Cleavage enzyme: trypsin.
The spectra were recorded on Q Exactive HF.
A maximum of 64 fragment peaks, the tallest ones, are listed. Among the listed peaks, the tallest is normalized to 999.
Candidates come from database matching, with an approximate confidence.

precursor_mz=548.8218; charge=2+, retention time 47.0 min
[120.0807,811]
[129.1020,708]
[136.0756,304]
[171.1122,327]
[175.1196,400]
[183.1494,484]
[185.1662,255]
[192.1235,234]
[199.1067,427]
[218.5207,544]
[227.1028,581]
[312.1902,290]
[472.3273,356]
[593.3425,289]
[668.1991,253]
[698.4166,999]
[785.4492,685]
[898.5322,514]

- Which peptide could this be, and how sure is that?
  TPLSPEIIAR
Est. probability: 0.99

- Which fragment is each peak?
  175.12 = y1 +R, 472.33 = y4 +IIA, 698.42 = y6 +PE, 785.45 = y7 +S, 898.53 = y8 +L, 199.11 = b2 +TP, 312.19 = b3 +L, 171.11 = a2, 227.10 = internal PE

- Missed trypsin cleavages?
  None present.

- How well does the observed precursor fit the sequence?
  m/z (calc) = 548.8217; error = +0.2 ppm.

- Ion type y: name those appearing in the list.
  y1, y4, y6, y7 and y8.

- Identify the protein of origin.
  Eukaryotic translation initiation factor 2 subunit gamma (Aud_007607, A0A8E0V2K1, Aspergillus udagawae), residues 76 to 85 (shared; other genes: 4).